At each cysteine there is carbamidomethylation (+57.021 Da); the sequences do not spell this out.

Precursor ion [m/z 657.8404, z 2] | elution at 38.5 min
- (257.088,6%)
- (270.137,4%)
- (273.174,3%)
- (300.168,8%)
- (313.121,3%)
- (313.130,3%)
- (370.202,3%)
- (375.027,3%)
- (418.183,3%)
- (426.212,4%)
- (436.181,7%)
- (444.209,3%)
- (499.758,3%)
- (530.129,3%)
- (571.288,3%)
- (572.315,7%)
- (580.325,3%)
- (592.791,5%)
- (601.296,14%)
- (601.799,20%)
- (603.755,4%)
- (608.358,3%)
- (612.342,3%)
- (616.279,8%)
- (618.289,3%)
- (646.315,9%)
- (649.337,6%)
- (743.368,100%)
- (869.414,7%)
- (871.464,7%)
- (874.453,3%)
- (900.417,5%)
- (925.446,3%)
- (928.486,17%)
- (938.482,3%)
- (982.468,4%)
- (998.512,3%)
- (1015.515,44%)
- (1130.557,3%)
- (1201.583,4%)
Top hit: IWSGKPPICEK, uncertain, 50%; or IWSGKPPLCEK, uncertain, 50%
Measured neutral mass: 1313.666 Da
Peak identities (first sequence): 300.168 -> b2, 370.202 -> internal SGKP, 426.212 -> b4-18, 436.181 -> y3, 572.315 -> b5, 592.791 -> y10-17^2, 601.296 -> y10^2, 601.799 -> y10^2 13C, 646.315 -> y5, 649.337 -> prec-17^2, 743.368 -> y6, 871.464 -> y7, 928.486 -> y8, 1015.515 -> y9, 1201.583 -> y10

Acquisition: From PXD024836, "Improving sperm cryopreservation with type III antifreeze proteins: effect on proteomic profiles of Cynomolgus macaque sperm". Conditions of this sample: organism: Macaca fascicularis; material: sperm. The enzyme used for digestion was trypsin. Instrument used: timsTOF Pro.